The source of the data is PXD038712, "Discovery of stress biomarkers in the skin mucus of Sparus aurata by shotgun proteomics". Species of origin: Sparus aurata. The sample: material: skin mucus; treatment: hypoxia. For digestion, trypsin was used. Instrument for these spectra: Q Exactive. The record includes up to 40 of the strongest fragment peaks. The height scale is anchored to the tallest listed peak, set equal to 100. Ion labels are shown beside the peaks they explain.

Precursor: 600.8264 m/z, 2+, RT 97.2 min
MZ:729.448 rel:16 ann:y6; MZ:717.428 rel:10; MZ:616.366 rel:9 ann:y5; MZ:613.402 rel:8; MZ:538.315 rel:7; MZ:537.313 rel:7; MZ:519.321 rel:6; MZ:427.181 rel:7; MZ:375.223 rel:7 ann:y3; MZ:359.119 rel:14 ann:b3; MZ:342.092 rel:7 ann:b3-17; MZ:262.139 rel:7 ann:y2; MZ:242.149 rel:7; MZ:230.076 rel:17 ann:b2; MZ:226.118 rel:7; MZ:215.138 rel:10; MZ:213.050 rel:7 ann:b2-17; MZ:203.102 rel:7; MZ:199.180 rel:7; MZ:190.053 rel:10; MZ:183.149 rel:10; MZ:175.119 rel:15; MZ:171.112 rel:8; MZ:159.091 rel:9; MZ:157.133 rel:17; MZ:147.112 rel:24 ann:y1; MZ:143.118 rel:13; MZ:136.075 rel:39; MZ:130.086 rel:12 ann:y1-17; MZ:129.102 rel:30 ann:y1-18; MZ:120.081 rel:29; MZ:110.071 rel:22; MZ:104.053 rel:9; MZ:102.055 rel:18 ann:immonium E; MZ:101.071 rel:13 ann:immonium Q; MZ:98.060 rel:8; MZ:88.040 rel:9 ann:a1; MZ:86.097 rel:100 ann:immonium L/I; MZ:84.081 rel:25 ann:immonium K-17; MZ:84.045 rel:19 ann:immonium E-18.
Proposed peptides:
  DNEILLQIDK: 99%
Mods: none
Chemical formula: C52H89N13O19
Calculated monoisotopic mass: 1199.6398 Da
Precursor error: -1.3 ppm
Explained intensity: 55%
Protein match: TBC1 domain family member 13 (TBC1D13, A0A671YGB6)
Location: 117-126
Taxon: Sparus aurata
Order not fixed by the main ion series: D1-N2, L6-Q7